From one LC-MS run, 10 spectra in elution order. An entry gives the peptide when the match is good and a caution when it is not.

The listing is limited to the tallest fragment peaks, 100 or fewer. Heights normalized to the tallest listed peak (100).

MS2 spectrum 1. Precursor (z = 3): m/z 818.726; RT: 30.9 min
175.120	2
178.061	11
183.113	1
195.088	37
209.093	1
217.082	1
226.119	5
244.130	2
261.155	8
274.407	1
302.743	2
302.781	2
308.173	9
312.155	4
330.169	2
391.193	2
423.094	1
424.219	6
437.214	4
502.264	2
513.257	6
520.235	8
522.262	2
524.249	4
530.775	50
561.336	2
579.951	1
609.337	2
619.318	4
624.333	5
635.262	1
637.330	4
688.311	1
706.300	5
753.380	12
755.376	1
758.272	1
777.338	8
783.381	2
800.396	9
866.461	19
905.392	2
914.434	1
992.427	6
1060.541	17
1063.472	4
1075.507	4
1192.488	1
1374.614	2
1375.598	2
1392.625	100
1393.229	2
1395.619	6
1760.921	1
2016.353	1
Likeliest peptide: GHIESLYNKYQEC(+57.02)NDRVNGR via the M+2 peak - 65%; else GHIESLYNKYQEC(+57.02)NDRVN(+0.98)GR via the M+1 peak - 15%; else GHIESLYNKYQEC(+57.02)N(+0.98)DRVNGR via the M+1 peak - 10%
Ions assigned, assuming the first: y1 (175.120), b2 (195.088), b3 (308.173), b4 (437.214), b5 (524.249), b6 (637.330), b7 (800.396), b8 (914.434), y11-H2O (1392.625), b6-H2O (619.318), b9-NH3^2 (513.257), a6 (609.337), int. ES (217.082), int. IES-H2O (312.155), int. IES (330.169)

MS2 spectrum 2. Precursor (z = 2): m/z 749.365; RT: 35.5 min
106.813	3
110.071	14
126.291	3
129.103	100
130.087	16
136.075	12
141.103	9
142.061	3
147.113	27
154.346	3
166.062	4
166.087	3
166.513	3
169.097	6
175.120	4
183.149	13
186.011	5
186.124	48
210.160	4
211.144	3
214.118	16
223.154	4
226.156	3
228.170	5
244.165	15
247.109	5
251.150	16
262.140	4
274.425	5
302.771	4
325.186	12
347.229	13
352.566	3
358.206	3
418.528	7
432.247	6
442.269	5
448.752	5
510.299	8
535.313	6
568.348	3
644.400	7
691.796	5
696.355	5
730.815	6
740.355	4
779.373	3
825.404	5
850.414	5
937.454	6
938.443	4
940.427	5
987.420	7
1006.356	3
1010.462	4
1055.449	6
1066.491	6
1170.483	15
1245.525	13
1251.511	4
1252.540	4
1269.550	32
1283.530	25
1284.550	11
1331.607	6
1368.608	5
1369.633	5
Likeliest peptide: KVVDDDEGEYTVK via the M+1 peak - 99%
Cleavages seen: 10 of 12
Ions assigned: y1 (147.113), y3 (347.229), y4 (510.299), y6 (696.355), y7 (825.404), y8 (940.427), y9 (1055.449), y10 (1170.483), y11 (1269.550), y12 (1368.608), b2 (228.170), b4 (442.269), b9 (987.420), y1-H2O (129.103), y1-NH3 (130.087), y11-NH3 (1252.540), b2-H2O (210.160), b2-NH3 (211.144), precursor-NH3^2 (740.355), Imm-Y (136.075)

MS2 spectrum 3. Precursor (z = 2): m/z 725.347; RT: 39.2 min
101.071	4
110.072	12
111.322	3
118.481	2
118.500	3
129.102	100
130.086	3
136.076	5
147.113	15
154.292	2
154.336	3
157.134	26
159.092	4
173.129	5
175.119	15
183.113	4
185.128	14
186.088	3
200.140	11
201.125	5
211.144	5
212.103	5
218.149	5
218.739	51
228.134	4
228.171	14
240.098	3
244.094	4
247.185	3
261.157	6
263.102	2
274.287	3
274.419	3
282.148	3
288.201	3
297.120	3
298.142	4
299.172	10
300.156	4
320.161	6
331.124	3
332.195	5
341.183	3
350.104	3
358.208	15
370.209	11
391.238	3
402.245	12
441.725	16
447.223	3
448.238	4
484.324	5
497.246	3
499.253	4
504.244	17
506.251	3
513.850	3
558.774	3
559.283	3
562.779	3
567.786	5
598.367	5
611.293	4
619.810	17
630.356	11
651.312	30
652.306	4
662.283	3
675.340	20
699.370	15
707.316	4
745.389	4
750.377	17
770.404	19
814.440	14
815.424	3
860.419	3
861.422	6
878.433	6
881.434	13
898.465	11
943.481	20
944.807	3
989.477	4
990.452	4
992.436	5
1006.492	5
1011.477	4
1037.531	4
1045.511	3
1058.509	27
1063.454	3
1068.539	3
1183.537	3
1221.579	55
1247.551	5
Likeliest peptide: ISDQQQVFGN(+0.98)NAK - 85%; else ISDQQQVFGNN(+0.98)AK - 5%
Cleavages seen: 11 of 12
Ions assigned, assuming the first: y1 (147.113), y2 (218.149), y3 (332.195), y4 (447.223), y5 (504.244), y6 (651.312), y7 (750.377), y8 (878.433), y9 (1006.492), y10^2 (567.786), b2 (201.125), y1-H2O (129.102), y1-NH3 (130.086), y2-H2O (200.140), y8-NH3 (861.422), y9-NH3 (989.477), b2-H2O (183.113), b3-H2O (298.142), a2 (173.129), Imm-Q (101.071)

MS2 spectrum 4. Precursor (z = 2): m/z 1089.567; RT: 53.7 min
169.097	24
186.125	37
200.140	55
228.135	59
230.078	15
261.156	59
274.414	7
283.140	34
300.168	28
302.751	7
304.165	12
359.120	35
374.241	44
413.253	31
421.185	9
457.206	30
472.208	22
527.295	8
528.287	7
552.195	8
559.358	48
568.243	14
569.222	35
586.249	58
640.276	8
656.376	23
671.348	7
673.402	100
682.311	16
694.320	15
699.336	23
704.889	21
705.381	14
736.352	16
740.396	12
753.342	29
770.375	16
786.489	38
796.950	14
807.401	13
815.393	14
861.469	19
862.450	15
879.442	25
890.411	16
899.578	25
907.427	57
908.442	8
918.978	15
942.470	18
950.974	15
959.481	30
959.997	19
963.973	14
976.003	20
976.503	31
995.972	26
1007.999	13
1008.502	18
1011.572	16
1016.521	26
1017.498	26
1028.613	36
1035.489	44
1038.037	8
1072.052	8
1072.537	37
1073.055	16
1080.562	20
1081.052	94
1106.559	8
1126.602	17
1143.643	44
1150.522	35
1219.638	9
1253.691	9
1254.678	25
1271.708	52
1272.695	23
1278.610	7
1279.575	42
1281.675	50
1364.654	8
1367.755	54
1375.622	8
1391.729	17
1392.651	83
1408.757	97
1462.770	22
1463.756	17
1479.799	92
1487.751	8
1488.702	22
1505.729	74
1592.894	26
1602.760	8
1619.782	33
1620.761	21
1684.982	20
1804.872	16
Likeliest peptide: NLNDEIAHQDELINK(+57.02)LNK - 90%
Cleavages seen: 16 of 17
Ions assigned: y2 (261.156), y3 (374.241), y4 (559.358), y5 (673.402), y6 (786.489), y7 (899.578), y8 (1028.613), y9 (1143.643), y10 (1271.708), y11 (1408.757), y11^2 (704.889), y12 (1479.799), y12^2 (740.396), y13 (1592.894), y13^2 (796.950), y14^2 (861.469), y15^2 (918.978), y16^2 (976.003), b2 (228.135), b4 (457.206), b5 (586.249), b6 (699.336), b7 (770.375), b8 (907.427), b9 (1035.489), b10 (1150.522), b11 (1279.575), b11^2 (640.276), b12 (1392.651), b13 (1505.729), b14 (1619.782), b15 (1804.872), b16^2 (959.481), b17^2 (1016.521), y5-NH3 (656.376), y8-NH3 (1011.572), y9-NH3 (1126.602), y10-H2O (1253.691), y10-NH3 (1254.678), y11-NH3 (1391.729), y12-NH3 (1462.770), b5-H2O (568.243), b5-NH3 (569.222), b6-NH3 (682.311), b7-NH3 (753.342), b8-NH3 (890.411), b12-NH3 (1375.622), b13-NH3 (1488.702), b14-NH3 (1602.760), b16-NH3^2 (950.974), b17-NH3^2 (1007.999), a2 (200.140), a8 (879.442), a12 (1364.654), precursor-H2O^2 (1080.562), precursor-NH3^2 (1081.052), int. ND (230.078), int. NK(+57.02) (300.168), int. NDE (359.120), int. INK(+57.02) (413.253), int. LNDE (472.208), int. NK(+57.02)LN (527.295), y16^2 13C (976.503), b17-NH3^2 13C (1008.502)

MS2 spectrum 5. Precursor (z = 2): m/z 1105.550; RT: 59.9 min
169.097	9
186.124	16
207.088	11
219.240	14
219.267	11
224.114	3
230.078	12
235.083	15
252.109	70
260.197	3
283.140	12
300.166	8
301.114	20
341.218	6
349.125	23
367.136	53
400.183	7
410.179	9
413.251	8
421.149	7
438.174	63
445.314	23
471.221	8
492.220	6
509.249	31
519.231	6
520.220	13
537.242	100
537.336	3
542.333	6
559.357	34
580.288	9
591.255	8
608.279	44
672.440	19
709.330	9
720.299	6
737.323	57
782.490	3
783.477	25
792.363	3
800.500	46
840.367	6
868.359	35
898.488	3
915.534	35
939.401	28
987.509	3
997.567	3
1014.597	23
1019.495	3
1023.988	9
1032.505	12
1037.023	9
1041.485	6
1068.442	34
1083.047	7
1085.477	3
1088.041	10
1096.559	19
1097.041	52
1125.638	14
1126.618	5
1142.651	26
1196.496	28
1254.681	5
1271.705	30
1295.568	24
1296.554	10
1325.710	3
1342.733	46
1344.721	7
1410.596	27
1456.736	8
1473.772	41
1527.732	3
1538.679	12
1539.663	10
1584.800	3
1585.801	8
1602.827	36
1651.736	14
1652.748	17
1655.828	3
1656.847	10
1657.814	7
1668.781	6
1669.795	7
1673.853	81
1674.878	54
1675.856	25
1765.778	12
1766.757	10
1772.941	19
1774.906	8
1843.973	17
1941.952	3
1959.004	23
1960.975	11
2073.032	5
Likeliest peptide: HNDAVAEMAEQVDQLNK(+57.02)LK - 90%
Cleavages seen: 18 of 18
Ions assigned: y2 (260.197), y3 (445.314), y4 (559.357), y5 (672.440), y6 (800.500), y7 (915.534), y8 (1014.597), y9 (1142.651), y10 (1271.705), y11 (1342.733), y12 (1473.772), y13 (1602.827), y14 (1673.853), y16 (1843.973), y17 (1959.004), y18 (2073.032), y18^2 (1037.023), b2 (252.109), b3 (367.136), b4 (438.174), b5 (537.242), b6 (608.279), b7 (737.323), b8 (868.359), b9 (939.401), b10 (1068.442), b11 (1196.496), b12 (1295.568), b13 (1410.596), b15 (1651.736), b16 (1765.778), b18^2 (1032.505), y4-NH3 (542.333), y6-NH3 (783.477), y8-NH3 (997.567), y9-NH3 (1125.638), y10-NH3 (1254.681), y11-NH3 (1325.710), y12-NH3 (1456.736), y13-H2O (1584.800), y13-NH3 (1585.801), y14-H2O (1655.828), y17-NH3 (1941.952), b2-NH3 (235.083), b3-H2O (349.125), b4-NH3 (421.149), b5-H2O (519.231), b5-NH3 (520.220), b6-NH3 (591.255), b7-NH3 (720.299), b18-NH3^2 (1023.988), a2 (224.114), a4 (410.179), a5 (509.249), a6 (580.288), a7 (709.330), a8 (840.367), precursor-NH3^2 (1097.041), int. ND (230.078), int. NK(+57.02) (300.166), int. NDA (301.114), int. NDAV (400.183), int. LNK(+57.02) (413.251), int. QVDQ (471.221), b15 13C (1652.748)

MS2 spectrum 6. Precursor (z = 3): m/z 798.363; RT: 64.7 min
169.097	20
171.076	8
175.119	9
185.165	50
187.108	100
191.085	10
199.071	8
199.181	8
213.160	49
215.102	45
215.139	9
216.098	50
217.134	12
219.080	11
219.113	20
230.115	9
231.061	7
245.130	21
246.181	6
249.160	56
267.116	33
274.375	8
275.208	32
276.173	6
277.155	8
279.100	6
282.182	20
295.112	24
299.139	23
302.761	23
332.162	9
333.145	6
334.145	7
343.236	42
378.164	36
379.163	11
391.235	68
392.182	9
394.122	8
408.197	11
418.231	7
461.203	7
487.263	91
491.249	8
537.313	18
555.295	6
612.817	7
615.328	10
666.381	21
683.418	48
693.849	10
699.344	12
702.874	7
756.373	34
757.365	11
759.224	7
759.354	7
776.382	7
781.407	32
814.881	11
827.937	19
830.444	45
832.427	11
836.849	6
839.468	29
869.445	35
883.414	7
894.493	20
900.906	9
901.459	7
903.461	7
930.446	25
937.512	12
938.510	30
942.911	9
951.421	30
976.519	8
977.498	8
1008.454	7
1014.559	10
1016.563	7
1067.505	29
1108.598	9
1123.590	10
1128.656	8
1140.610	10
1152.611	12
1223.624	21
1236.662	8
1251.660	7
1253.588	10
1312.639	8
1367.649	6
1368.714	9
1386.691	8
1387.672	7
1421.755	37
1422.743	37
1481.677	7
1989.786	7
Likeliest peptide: DVYLTGDFNNWHWESHPFK via the M+1 peak - 99%
Cleavages seen: 12 of 18
Ions assigned: y3 (391.235), y5 (615.328), y7 (930.446), y8 (1067.505), y9 (1253.588), y10 (1367.649), y11 (1481.677), y12^2 (814.881), y14^2 (900.906), y15^2 (951.421), b2 (215.102), b3 (378.164), b4 (491.249), y2-H2O (276.173), y2-NH3 (277.155), y15-NH3^2 (942.911), a2 (187.108)

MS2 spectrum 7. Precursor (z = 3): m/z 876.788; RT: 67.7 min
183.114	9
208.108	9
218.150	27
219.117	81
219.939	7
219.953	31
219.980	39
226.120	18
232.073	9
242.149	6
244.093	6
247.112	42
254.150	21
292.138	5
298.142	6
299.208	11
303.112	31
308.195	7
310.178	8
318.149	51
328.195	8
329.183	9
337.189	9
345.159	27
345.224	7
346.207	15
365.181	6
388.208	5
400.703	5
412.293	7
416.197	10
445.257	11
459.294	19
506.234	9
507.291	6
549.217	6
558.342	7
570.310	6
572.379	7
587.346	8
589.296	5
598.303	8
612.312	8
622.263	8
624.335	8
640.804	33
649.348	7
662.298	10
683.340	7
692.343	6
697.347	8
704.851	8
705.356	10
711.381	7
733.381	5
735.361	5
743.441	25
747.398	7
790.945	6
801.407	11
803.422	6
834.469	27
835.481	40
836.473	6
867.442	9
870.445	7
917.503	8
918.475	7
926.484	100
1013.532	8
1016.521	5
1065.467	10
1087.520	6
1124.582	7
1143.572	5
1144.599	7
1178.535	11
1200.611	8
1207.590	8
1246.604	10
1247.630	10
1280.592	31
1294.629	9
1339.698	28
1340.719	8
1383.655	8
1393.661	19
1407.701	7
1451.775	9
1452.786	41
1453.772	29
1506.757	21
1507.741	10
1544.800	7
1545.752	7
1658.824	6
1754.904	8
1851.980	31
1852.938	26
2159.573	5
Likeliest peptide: M(+15.99)VAC(+57.02)ALIPPLHLSYNENDILQAK via the M+2 peak - 99%
Cleavages seen: 13 of 22
Ions assigned: y2 (218.150), y3 (346.207), y4 (459.294), y5 (572.379), y10 (1207.590), y11 (1294.629), y12 (1407.701), y15 (1754.904), y16 (1851.980), y16^2 (926.484), b2 (247.112), b3 (318.149), b5 (549.217), b6 (662.298), y3-NH3 (329.183), b2-CH4SO (183.114), b3-CH4SO (254.150), b6-CH4SO (598.303), a2 (219.117), precursor-NH3^3 (870.445), int. AC(+57.02)A (303.112), int. IPP (308.195), int. C(+57.02)AL (345.159), int. AC(+57.02)AL (416.197), int. PPLH (445.257), int. PPLHL (558.342), int. PLHLSY (711.381)

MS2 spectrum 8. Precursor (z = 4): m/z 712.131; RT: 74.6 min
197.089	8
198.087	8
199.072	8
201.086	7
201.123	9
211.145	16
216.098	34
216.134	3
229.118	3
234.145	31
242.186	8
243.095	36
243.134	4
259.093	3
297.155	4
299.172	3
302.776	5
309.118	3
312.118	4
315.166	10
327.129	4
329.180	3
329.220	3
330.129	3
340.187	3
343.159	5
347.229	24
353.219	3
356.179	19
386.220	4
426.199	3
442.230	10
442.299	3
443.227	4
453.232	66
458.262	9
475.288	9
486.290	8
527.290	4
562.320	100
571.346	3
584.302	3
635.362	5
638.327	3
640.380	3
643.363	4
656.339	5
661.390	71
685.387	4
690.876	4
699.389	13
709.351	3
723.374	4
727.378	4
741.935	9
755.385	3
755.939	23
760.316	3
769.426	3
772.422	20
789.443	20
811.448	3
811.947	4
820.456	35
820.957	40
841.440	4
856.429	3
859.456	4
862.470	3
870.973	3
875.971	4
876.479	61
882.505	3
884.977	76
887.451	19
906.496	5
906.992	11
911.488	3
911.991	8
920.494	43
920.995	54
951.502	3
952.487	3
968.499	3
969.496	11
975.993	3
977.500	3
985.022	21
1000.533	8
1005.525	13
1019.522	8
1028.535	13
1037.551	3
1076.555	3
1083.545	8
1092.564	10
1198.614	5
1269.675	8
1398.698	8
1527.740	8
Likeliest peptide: KLSIENSDLLRQLEEAESQVSQLSK via the M+1 peak - 99%
Cleavages seen: 21 of 24
Ions assigned: y2 (234.145), y3 (347.229), y4 (475.288), y5 (562.320), y6 (661.390), y7 (789.443), y8 (876.479), y9 (1005.525), y10 (1076.555), b2 (242.186), b3 (329.220), b4 (442.299), b5 (571.346), b6 (685.387), b7 (772.422), b8 (887.451), b9 (1000.533), b11^2 (635.362), b12^2 (699.389), b13^2 (755.939), b14^2 (820.456), b15^2 (884.977), b16^2 (920.494), b17^2 (985.022), b18^2 (1028.535), b19^2 (1092.564), y2-H2O (216.134), y4-NH3 (458.262), y7-H2O^2 (386.220), y8-NH3 (859.456), b12-NH3^2 (690.876), b14-H2O^2 (811.448), b14-NH3^2 (811.947), b15-H2O^2 (875.971), b16-H2O^2 (911.488), b16-NH3^2 (911.991), b18-H2O^2 (1019.522), int. SQ-H2O (198.087), int. EA (201.086), int. LS (201.123), int. SQ (216.098), int. DL (229.118), int. IE (243.134), int. EE (259.093), int. SQV-H2O (297.155), int. EEA-H2O (312.118), int. SQV (315.166), int. SQL (329.180), int. EEA (330.129), int. QVSQ (443.227), b14^2 13C (820.957), b16^2 13C (920.995)

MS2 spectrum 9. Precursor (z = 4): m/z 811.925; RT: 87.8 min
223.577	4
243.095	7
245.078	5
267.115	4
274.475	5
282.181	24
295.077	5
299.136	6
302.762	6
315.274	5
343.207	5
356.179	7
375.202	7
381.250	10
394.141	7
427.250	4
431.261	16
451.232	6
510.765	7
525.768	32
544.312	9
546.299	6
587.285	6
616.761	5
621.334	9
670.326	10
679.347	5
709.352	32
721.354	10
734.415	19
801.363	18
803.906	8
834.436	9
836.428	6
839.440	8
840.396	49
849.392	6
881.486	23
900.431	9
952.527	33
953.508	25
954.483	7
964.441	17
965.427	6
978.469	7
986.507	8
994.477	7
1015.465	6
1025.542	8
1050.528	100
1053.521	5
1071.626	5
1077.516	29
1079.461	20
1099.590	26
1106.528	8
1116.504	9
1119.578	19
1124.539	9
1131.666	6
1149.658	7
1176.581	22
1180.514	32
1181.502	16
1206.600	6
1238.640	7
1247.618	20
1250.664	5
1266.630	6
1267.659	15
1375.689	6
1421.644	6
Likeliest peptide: LAHEIGIFAFPALVYYETGVPIMYDGNLK via the M+3 peak - 90%
Cleavages seen: 11 of 28
Ions assigned: y4 (431.261), y6 (709.352), y7 (840.396), y9 (1050.528), y9^2 (525.768), y11 (1206.600), b4 (451.232), b6 (621.334), b7 (734.415), b8 (881.486), b9 (952.527), b10 (1099.590), b5-H2O (546.299), int. PAL (282.181), int. PALV (381.250), int. PALVY (544.312)

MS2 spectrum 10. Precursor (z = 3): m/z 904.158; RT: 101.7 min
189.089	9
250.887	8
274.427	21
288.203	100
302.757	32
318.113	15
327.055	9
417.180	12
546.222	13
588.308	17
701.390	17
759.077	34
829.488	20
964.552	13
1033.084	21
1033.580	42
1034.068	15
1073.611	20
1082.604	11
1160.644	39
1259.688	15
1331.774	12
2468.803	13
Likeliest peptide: DAMVEVHGVLNTIAVSLMKIANDIR via the M+1 peak - 90%
Cleavages seen: 11 of 24
Ions assigned: y2 (288.203), y5 (588.308), y6 (701.390), y7 (829.488), y9 (1073.611), y10 (1160.644), y18^2 (964.552), y19^2 (1033.084), y20^2 (1082.604), b3 (318.113), b4 (417.180), b5 (546.222), y19^2 13C (1033.580)

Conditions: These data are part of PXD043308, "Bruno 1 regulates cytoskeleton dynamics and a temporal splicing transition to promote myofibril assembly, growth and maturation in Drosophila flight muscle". Organism: Drosophila melanogaster. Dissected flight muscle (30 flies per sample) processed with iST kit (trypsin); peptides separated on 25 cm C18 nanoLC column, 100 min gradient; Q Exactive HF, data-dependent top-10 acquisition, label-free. Proteins were proteolysed with trypsin. These are HCD spectra acquired on Q Exactive HF.